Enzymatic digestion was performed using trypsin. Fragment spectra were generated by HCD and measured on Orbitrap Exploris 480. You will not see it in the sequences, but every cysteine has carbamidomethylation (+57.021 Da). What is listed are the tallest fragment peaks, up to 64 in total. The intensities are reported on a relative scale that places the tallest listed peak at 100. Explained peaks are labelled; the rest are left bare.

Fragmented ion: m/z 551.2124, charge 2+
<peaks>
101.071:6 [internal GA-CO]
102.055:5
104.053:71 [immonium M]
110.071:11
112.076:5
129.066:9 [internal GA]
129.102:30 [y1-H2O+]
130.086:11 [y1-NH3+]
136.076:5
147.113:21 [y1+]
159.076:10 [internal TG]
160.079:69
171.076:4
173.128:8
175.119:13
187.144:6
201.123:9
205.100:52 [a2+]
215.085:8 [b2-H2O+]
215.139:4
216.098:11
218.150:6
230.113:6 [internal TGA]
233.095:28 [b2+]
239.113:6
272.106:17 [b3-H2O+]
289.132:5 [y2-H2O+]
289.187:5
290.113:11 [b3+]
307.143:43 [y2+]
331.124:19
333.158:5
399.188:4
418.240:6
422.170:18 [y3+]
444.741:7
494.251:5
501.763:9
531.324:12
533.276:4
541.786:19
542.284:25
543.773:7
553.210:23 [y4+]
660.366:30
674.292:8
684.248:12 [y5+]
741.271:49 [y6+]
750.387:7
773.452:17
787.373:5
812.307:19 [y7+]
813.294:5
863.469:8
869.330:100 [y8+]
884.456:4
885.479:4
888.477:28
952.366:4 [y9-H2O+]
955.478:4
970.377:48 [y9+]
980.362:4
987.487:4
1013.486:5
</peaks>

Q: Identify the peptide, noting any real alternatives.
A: MTGAGMMDCK
Certainty: very strong, 99%
Also possible: n/a

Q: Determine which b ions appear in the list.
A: b2 and b3.

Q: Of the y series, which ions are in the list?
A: y1, y2, y3, y4, y5, y6, y7, y8 and y9.

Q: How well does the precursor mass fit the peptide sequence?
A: Calculated m/z 551.2134 implies an error of -1.9 ppm.

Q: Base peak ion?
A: m/z 869.330 corresponds to y8+, i.e. the last 8 residues (GAGMMDCK), charge 1+.